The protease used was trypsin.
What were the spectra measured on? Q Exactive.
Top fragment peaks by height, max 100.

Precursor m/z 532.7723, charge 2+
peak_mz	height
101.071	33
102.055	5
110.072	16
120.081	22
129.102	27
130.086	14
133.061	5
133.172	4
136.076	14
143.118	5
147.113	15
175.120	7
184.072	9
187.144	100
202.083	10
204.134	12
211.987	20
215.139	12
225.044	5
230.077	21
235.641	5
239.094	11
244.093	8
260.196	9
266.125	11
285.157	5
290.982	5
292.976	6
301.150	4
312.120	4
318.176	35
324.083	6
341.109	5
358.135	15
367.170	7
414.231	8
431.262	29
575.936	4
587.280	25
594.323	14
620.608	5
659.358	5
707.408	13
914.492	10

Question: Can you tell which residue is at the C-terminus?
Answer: That is lysine (K).

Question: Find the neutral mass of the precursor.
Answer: By the relation M = (m/z − 1.00728) × 2, M is 1063.530 Da.

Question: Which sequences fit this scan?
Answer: NDQLYINGK
Conf.: very high

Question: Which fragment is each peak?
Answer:
* 318.18 = y3
* 101.07 = immonium Q
* 431.26 = y4
* 129.10 = y1-H2O
* 230.08 = b2
* 358.14 = b3
* 147.11 = y1
* 594.32 = y5
* 130.09 = y1-NH3
* 136.08 = immonium Y
* 707.41 = y6
* 204.13 = y2
* 202.08 = a2
* 414.23 = y4-NH3
* 341.11 = b3-NH3
* 285.16 = int. ING
* 301.15 = y3-NH3

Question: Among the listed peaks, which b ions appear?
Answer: b2 and b3.

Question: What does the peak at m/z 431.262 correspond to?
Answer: m/z 431.262 corresponds to y4, i.e. the last 4 residues (INGK), charge 1+.

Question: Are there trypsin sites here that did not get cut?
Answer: None.